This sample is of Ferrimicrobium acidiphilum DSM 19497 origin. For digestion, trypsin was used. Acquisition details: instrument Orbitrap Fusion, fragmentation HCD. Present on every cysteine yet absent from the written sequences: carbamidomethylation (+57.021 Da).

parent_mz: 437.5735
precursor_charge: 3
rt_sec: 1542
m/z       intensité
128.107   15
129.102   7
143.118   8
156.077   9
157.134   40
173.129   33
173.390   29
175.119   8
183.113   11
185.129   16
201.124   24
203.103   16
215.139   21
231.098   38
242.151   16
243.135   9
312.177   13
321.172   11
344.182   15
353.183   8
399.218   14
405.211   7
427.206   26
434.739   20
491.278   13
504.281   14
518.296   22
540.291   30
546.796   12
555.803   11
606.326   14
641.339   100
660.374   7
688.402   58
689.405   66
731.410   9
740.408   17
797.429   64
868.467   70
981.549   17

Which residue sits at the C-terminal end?
H, that is, histidine.

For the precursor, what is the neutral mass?
1309.699 Da, obtained as 3 × (m/z − 1.00728).

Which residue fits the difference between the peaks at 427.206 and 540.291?
Gap: 113.085 | Match: leucine or isoleucine (L/I) | Residue mass: 113.084

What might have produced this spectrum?
VTELAGVTIDRH 99%

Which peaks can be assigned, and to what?
156.077 -> y1, 157.134 -> internal LA-CO, 173.129 -> a2, 183.113 -> b2-H2O, 185.129 -> internal LA, 201.124 -> b2, 203.103 -> internal TE-CO, 215.139 -> internal TI, 231.098 -> internal TE, 242.151 -> internal LAG, 243.135 -> internal EL, 312.177 -> y2, 321.172 -> y5^2+, 344.182 -> internal TEL, 399.218 -> y7^2+, 427.206 -> y3, 434.739 -> y8^2+, 491.278 -> y9^2+, 540.291 -> y4, 546.796 -> y10-H2O^2+, 555.803 -> y10^2+, 606.326 -> y11^2+, 641.339 -> y5, 740.408 -> y6, 797.429 -> y7, 868.467 -> y8, 981.549 -> y9

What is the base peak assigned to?
Ion: y5. m/z: 641.339. Corresponds to the last 5 residues (TIDRH), charge 1+.